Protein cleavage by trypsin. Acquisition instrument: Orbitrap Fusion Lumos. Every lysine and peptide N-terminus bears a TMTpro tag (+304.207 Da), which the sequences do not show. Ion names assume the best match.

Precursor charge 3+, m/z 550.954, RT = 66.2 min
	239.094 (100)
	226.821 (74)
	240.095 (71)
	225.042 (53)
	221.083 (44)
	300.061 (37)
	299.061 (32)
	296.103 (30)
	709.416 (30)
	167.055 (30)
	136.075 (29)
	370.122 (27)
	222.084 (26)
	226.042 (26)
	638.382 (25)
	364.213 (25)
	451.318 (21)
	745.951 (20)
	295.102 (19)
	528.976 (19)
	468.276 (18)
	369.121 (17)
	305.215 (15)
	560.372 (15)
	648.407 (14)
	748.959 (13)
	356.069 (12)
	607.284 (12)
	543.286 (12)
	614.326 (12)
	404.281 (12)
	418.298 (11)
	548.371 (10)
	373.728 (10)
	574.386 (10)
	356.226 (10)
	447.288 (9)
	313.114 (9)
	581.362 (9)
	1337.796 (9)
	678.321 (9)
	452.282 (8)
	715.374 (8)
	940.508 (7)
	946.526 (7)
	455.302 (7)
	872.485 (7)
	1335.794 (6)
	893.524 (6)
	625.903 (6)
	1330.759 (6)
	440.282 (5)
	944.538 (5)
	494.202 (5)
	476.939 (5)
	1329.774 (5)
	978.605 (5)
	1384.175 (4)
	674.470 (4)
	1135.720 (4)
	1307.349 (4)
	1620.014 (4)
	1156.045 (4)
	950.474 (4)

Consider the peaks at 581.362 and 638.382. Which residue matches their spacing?
Gap 57.020: glycine (G), residue mass 57.021.

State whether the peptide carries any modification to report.
Yes, the following: oxidation on M9.

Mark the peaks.
136.075 Imm-Y; 239.094 y4-NH3++; 305.215 tag ion; 440.282 a1; 468.276 b1; 494.202 y4; 543.286 y5-CH4SO; 581.362 b2; 607.284 y5; 614.326 y6-CH4SO; 638.382 b3; 678.321 y6; 709.416 b4; 715.374 y7-CH4SO; 872.485 b5

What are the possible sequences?
YIGAYTALM(ox)DGR
Match probability: 0.99
Lower-ranked matches: none

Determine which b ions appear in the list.
b1, b2, b3, b4 and b5.

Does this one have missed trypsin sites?
None were missed.